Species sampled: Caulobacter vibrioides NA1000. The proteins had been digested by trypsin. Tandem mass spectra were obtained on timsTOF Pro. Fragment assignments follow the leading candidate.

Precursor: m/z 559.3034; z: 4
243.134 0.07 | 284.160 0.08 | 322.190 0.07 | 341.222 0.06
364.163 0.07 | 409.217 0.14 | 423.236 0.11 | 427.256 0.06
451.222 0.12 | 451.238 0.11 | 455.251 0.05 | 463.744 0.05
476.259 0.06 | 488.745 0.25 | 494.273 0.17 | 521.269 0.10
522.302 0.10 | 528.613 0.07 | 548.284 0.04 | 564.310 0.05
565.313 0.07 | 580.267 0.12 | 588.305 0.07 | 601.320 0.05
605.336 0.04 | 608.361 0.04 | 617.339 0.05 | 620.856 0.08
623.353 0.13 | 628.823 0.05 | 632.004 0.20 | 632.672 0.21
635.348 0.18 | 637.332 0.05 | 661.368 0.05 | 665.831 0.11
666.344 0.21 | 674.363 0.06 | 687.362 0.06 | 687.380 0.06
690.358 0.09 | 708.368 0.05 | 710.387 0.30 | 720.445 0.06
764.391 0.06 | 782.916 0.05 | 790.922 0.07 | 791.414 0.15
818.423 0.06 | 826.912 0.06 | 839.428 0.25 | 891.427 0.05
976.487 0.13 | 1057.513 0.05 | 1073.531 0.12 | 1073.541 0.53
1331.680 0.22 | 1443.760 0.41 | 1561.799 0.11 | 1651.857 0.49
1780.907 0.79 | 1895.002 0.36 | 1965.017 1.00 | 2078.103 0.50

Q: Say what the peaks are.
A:
ion	m/z
y3	409.22
y4	522.30
y5	623.35
y6	710.39
y7	839.43
y8	976.49
y8++	488.75
y9	1073.54
y10++	601.32
y11++	665.83
y12	1443.76
y13++	790.92
y14	1651.86
y15	1780.91
y16+++	632.00
y17	1965.02
y18	2078.10
b4	341.22
b19+++	687.36
y5-H2O	605.34
b12-H2O++	620.86
int(LE)	243.13
int(AHI)	322.19
int(PHE)	364.16
int(IALE)	427.26

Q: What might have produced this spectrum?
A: GVIALEAHIEKPHESTIFSR
Confidence in the match: almost certain, 99%

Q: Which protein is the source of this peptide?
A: Chemotaxis motA protein (motA, A0A0H3C5K4), residues 95 to 114.

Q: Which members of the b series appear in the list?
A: b4 and b19.